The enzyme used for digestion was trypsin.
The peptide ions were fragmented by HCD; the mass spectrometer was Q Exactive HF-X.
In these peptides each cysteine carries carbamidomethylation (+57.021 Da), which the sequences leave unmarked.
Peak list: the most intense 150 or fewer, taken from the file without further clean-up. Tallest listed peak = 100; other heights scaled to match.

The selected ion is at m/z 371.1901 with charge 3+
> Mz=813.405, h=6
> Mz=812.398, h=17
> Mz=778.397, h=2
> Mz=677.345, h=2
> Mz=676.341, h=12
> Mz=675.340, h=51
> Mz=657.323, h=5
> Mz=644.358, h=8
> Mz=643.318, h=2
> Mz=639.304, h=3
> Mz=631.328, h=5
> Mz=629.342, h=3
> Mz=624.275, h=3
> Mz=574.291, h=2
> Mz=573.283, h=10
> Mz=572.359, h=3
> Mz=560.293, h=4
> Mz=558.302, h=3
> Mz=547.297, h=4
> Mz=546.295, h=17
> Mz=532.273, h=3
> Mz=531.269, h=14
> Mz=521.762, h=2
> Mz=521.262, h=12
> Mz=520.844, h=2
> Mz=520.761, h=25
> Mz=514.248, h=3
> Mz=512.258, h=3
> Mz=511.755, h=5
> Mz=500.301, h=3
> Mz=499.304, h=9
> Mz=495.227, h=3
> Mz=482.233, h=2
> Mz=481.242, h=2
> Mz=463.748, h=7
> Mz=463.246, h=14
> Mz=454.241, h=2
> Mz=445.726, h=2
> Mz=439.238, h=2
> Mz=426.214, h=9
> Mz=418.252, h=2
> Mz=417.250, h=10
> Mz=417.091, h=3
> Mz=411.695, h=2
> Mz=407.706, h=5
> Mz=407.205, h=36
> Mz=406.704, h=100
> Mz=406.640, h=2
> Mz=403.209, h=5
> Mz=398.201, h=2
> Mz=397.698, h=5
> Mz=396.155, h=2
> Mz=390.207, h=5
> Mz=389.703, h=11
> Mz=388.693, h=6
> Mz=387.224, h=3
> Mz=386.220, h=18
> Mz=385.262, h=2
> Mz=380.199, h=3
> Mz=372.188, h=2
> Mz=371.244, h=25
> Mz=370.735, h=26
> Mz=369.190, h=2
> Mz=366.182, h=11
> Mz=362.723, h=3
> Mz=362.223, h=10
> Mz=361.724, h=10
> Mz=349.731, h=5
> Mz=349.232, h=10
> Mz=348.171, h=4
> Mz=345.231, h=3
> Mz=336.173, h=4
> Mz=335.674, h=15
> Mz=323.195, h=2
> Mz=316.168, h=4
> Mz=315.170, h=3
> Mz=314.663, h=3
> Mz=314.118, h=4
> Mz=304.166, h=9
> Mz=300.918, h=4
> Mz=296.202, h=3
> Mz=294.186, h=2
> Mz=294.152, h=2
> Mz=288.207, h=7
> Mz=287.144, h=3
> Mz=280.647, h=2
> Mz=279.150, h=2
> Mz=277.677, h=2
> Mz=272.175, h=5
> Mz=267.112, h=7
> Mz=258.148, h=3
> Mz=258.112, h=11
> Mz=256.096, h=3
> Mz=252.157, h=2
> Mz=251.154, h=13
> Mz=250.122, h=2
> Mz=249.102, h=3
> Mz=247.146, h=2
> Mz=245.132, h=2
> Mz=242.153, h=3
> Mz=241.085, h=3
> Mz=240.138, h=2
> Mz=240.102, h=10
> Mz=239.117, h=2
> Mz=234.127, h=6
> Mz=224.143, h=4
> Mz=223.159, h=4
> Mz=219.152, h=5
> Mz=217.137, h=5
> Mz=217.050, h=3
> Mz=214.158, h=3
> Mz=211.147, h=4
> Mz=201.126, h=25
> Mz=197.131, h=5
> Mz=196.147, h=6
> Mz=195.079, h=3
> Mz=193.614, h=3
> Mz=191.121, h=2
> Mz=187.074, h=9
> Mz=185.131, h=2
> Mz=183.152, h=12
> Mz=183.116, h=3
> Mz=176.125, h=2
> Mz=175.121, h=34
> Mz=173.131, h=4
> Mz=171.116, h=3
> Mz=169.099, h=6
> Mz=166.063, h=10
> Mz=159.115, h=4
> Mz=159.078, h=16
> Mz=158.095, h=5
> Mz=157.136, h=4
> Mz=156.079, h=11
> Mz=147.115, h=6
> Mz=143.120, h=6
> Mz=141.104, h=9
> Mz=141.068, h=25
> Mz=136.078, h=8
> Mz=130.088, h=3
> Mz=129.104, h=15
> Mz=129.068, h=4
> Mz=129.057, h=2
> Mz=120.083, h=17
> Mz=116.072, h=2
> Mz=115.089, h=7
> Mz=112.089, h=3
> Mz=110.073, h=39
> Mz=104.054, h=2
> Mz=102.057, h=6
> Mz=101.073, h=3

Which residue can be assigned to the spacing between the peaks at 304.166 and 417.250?
Observed difference: 113.084. Matching residue: leucine or isoleucine (L/I). Residue mass: 113.084.

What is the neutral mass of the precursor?
Taking the proton mass 1.00728 off the m/z and then multiplying by 3 gives 1110.548 Da.

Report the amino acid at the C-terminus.
Arginine (R).

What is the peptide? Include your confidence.
1. ADIHEELER | almost certain, 99%

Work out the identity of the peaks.
- 102.057: imm(E)
- 110.073: imm(H)
- 112.089: imm(R-NH3)
- 158.095: y(1)-NH3+
- 159.078: a(2)+
- 175.121: y(1)+
- 176.125: y(1)+ isotope
- 187.074: b(2)+
- 223.159: internal-IH-CO
- 239.117: internal-HE-CO
- 249.102: internal-HE-H2O
- 251.154: internal-IH
- 252.157: internal-IH isotope
- 267.112: internal-HE
- 304.166: y(2)+
- 366.182: internal-DIH
- 380.199: internal-IHE
- 396.155: internal-HEE
- 397.698: y(6)-H2O++
- 398.201: y(6)-H2O++ isotope
- 406.704: y(6)++
- 407.205: y(6)++ isotope
- 407.706: y(6)++ 2nd isotope
- 417.250: y(3)+
- 418.252: y(3)+ isotope
- 454.241: y(7)-H2O++
- 463.246: y(7)++
- 463.748: y(7)++ isotope
- 495.227: internal-DIHE
- 511.755: y(8)-H2O++
- 512.258: y(8)-H2O++ isotope
- 520.761: y(8)++
- 521.262: y(8)++ isotope
- 521.762: y(8)++ 2nd isotope
- 546.295: y(4)+
- 547.297: y(4)+ isotope
- 657.323: y(5)-H2O+
- 675.340: y(5)+
- 676.341: y(5)+ isotope
- 677.345: y(5)+ 2nd isotope
- 812.398: y(6)+
- 813.405: y(6)+ isotope

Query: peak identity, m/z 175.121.
The signal at m/z 175.121 is annotated y(1)+: the last residue (R), charge 1+.

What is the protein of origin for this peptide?
YicC family protein (MX635_04435, A0AAW8R752, Carnobacterium divergens), residues 218 to 226 (other genes whose proteins hold it: 2).

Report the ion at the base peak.
The m/z 406.704 peak is y(6)++, meaning the last 6 residues (HEELER), charge 2+.

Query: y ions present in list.
y1, y2, y3, y4, y5, y6, y7 and y8.